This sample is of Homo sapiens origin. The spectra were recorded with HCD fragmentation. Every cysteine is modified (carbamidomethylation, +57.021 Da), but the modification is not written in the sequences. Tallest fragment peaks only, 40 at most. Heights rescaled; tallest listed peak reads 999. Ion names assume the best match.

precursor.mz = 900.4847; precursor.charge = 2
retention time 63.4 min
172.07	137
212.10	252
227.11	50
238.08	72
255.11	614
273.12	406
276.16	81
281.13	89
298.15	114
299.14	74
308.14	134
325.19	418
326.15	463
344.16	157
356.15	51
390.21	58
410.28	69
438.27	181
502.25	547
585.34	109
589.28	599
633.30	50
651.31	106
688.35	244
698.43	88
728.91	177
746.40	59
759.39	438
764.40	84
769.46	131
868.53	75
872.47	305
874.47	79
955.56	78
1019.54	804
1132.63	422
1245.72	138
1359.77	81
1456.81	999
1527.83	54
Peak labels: y2 +EK at 276.16, y4 +PE at 502.25, y5 +S at 589.28, y6 +V at 688.35, y7 +A at 759.39, y8 +L at 872.47, y9 +F at 1019.54, y10 +I at 1132.63, y11 +L at 1245.72, y13 +PN at 1456.81, y13²⁺ at 728.91, b2 +GN at 172.07, b3 +T at 273.12, b4 +A at 344.16, b3-H2O at 255.11, b4-H2O at 326.15, b7-NH3 at 651.31, int. PN at 212.10, int. PNL at 325.19, int. PEE at 356.15, int. PNLI at 438.27, int. PNLIF at 585.34, int. PNLIFL at 698.43
Candidate sequences:
  GNTAPNLIFLAVSPEEK - 99%
Chemical formula: C81H130N20O26
Calculated monoisotopic mass: 1798.9465 Da
Bonds covered: 12 of 16
From protein: Pleckstrin homology domain-containing family O member 1 (PLEKHO1, Q53GL0)
Residues: 104-120
Measured neutral mass: 1798.955 Da
Order not fixed by the main ion series: G1-N2, P5-N6, P14-E15, E16-K17